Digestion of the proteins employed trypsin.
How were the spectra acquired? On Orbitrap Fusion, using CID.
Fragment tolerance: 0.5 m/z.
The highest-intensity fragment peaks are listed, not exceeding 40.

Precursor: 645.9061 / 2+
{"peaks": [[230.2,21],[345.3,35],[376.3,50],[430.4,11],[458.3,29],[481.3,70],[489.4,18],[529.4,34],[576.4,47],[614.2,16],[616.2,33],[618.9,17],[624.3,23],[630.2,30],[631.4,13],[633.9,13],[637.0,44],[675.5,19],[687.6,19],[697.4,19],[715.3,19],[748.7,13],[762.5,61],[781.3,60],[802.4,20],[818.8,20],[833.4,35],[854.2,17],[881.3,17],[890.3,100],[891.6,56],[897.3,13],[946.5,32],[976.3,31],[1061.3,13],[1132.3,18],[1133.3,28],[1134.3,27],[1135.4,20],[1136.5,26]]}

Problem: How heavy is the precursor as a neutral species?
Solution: 1289.798 Da, i.e. (m/z − 1.00728) × 2.

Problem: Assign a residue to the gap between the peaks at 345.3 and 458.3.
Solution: The gap comes to 113.0. The residue that fits is leucine or isoleucine (L/I), residue mass 113.1.

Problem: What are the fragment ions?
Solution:
- b1, 345.3
- y1, 376.3
- a2, 430.4
- b2, 458.3
- y2, 489.4
- b3, 529.4
- y3, 576.4
- b4, 616.2
- parent-H2O^2+, 637.0
- y4, 675.5
- b5-H2O, 697.4
- b5, 715.3
- y5, 762.5
- b6, 802.4
- y6, 833.4
- y7, 946.5

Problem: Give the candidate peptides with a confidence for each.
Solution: (tmt)-DLASVSLK(tmt) 0.99

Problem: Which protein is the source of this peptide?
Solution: Probable ATP-dependent RNA helicase DDX27 (DDX27, Q96GQ7), residues 380 to 387.